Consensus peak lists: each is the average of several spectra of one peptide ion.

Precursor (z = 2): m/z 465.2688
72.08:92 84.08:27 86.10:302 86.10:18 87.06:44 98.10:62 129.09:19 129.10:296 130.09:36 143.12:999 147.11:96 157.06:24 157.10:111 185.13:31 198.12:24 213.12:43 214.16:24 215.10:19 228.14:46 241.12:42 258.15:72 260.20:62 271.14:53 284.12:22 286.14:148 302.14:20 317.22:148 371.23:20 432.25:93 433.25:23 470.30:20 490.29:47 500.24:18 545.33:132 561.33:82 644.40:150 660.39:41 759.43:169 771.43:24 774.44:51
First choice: [Carbamidomethyl]-LDVLDGLK
Confidence: 98%
Mods: carbamidomethylation on the N-terminus
Chemical formula: C41H72N10O14
Bond coverage: 7 of 7
From protein: Adenylosuccinate synthetase (purA, P0A7D4)
Protein positions: 333-340
Species: Escherichia coli
Matched peaks:
72.08 92 V immonium
84.08 27 K-NH3 immonium
86.10 302 L/I immonium
86.10 18 ?
87.06 44 ?
98.10 62 ?
129.09 19 ?
129.10 296 y1-H2O
130.09 36 y1-NH3
143.12 999 a1
147.11 96 y1
157.06 24 ?
157.10 111 ?
185.13 31 ?
198.12 24 ?
213.12 43 ?
214.16 24 ?
215.10 19 int(DV)
228.14 46 ?
241.12 42 ?
258.15 72 a2
260.20 62 y2
271.14 53 ?
284.12 22 ?
286.14 148 b2
302.14 20 ?
317.22 148 y3
371.23 20 ?
432.25 93 y4
433.25 23 y4 isotope
470.30 20 ?
490.29 47 ?
500.24 18 ?
545.33 132 y5
561.33 82 ?
644.40 150 y6
660.39 41 ?
759.43 169 y7
771.43 24 ?
774.44 51 ?

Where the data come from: Sample from Escherichia coli. Spectra were acquired by HCD fragmentation.